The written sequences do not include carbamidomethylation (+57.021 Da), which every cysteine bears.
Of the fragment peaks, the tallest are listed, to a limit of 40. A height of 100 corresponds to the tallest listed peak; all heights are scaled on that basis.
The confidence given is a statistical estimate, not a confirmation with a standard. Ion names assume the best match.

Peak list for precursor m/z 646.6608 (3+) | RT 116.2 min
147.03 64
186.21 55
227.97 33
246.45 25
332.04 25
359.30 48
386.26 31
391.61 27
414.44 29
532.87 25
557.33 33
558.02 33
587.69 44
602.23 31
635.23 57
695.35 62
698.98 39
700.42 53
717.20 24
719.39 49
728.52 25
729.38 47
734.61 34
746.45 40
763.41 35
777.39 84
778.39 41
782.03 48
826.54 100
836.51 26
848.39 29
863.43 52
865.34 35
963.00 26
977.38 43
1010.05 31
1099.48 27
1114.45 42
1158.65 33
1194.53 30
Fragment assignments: y(1) = 147.03, y(2) = 246.45, y(3) = 359.30, b(4) = 386.26, y(9)++ = 557.33, y(5) = 587.69, y(11)++ = 695.35, y(6) = 734.61, y(12)++ = 777.39, y(13)++ = 826.54, y(7) = 863.43
Peptide candidates:
1. GDNVYEFHLEFLDLVK (99%)
Modifications: none; Calculated monoisotopic mass: 1936.9571 Da; Mass error: +1.8 ppm; Share of listed intensity explained: 36%; Bond coverage: 10 of 15; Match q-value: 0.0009; Source protein: Very-long-chain (3R)-3-hydroxyacyl-CoA dehydratase 3 (HACD3, Q9P035); Protein positions: 51-66; Taxon: Homo sapiens; Order taken from the database: G1-N3, E6-F7, H8-L9, L12-D13

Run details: The sample under study is from Homo sapiens. Protease: trypsin. The mass spectrometer used was Orbitrap Eclipse, with HCD as the fragmentation method. Fragment tolerance: 0.5 m/z.